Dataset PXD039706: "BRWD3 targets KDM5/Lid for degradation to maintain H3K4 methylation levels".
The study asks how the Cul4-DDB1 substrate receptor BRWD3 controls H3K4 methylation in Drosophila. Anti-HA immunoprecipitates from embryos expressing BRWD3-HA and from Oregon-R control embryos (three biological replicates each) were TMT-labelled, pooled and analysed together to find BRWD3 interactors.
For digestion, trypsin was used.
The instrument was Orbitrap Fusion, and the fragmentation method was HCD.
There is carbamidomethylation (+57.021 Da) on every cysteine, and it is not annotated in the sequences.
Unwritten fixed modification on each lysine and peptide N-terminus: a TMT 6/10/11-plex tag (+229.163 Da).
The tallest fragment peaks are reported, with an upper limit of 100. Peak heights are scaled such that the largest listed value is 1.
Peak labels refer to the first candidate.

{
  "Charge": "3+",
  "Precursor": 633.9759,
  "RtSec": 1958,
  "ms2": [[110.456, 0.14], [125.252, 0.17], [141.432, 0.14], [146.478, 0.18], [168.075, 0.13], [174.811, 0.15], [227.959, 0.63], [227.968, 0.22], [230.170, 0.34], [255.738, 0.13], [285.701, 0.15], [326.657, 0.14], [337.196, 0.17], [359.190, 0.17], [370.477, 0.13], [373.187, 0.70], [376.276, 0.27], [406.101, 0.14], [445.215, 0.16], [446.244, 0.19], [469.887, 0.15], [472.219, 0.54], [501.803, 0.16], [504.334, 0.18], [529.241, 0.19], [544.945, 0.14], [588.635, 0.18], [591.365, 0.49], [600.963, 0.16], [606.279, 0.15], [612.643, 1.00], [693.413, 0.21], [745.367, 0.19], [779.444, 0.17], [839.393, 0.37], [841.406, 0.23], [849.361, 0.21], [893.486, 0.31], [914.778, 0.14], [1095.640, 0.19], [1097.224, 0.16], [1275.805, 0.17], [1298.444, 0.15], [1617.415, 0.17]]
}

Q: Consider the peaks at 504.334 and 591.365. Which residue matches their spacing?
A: The match is serine (S): gap 87.031, residue mass 87.032.

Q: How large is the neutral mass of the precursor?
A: 1898.906 Da, from (m/z − 1.00728) × 3.

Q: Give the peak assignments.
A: 376.276 = y1, 504.334 = y2, 591.365 = y3, 779.444 = y5, 893.486 = y6, 745.367 = b4, 373.187 = b4(2+), 612.643 = p-CH4SO(3+), 230.170 = intact tag

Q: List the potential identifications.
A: DREDM[Oxidation]DNSTSQK, firm

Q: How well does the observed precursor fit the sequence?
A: The calculated m/z equals 633.9755; accordingly, the error equals +0.7 ppm.

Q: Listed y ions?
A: y1, y2, y3, y5 and y6.